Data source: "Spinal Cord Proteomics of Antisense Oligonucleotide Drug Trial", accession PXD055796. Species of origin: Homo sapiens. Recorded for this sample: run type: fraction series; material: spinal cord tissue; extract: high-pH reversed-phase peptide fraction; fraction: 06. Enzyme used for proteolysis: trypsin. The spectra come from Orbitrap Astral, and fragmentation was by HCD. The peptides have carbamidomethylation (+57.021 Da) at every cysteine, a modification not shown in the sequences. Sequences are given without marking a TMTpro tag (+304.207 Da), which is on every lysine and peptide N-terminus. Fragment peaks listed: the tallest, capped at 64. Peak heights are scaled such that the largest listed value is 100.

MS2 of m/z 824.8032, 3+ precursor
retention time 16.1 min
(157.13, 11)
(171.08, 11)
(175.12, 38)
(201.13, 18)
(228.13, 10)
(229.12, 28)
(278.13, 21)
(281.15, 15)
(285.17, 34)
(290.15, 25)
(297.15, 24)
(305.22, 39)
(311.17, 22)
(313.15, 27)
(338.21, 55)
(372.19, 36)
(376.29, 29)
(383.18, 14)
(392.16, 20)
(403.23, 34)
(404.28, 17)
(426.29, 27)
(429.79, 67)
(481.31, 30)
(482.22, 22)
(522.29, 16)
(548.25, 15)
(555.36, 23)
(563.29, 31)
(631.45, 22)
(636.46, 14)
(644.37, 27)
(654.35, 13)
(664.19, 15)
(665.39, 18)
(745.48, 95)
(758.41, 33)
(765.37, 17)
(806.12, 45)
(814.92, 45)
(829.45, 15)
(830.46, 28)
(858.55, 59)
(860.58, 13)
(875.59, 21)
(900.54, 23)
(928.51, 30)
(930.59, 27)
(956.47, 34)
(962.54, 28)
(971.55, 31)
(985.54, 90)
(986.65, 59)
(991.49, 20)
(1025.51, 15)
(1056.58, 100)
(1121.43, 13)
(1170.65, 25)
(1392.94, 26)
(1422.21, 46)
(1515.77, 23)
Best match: VLLDLQETSLAGVANQLLDR, probability 0.99
Modifications: only the fixed ones
Formula: C102[13C]7H187N27[15N]2O35
Calculated monoisotopic mass: 2471.3920 Da
Matched intensity: 33%
Source protein: Band 3 anion transport protein (SLC4A1, P02730)
Protein positions: 119-138
Neutral mass: 2471.388 Da
Termini: one end was not made by the enzyme
Order not shown by the fragments: L2-D4, Q6-L10, Q16-L17
Peak assignments: 175.12 -> y_1 | 228.13 -> internal-AGV | 290.15 -> y_2 | 376.29 -> a_1 | 403.23 -> y_3 | 404.28 -> b_1 | 644.37 -> y_5 | 745.48 -> b_4 | 758.41 -> y_6 | 829.45 -> y_7 | 858.55 -> b_5 | 928.51 -> y_8 | 985.54 -> y_9 | 1056.58 -> y_10